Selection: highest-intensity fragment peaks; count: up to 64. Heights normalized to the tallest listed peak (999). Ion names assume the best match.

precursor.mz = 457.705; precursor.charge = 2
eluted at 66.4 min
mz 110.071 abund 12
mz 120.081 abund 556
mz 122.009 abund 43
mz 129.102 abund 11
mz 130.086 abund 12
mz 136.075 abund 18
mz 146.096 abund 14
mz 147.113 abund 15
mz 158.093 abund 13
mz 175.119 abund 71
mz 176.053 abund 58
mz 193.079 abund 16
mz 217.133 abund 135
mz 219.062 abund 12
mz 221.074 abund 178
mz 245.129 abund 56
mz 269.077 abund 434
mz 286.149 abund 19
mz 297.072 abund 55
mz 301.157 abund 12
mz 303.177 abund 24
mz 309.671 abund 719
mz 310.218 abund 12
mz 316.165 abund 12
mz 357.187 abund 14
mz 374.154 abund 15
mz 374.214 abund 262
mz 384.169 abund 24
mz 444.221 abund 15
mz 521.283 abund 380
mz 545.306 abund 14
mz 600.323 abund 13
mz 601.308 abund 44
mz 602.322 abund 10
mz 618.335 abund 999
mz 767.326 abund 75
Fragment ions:
120.081  imm F
158.093  y(1)-NH3
175.119  y(1)
217.133  internal PF-CO
245.129  internal PF
269.077  a(2)
286.149  y(2)-NH3
297.072  b(2)
301.157  y(5)-NH3^2
303.177  y(2)
309.671  y(5)^2
316.165  internal PFA
357.187  y(3)-NH3
374.214  y(3)
384.169  y(6)^2
444.221  internal PFAQ
521.283  y(4)
601.308  y(5)-NH3
618.335  y(5)
767.326  y(6)
Best hit: FC(mmts)PFAQR (prob. 0.99)
Modifications: methylthio (MMTS) blocking on C2 | Formula: C41H59N11O9S2 | Explained intensity: 90% | Backbone bonds with an ion: 6 of 6 | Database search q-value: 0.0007 | Protein's organism: Rattus norvegicus | Stretches of unproven order: none

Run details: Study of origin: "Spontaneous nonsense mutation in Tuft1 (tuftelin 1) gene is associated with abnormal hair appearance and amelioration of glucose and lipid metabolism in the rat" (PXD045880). Derived from Rattus norvegicus. Experimental condition: strain: BXH6 recombinant inbred; material: liver; genotype: Tuft1 nonsense mutant. The peptides come from proteins digested with trypsin. How were the spectra acquired? On Orbitrap Exploris 480, using HCD.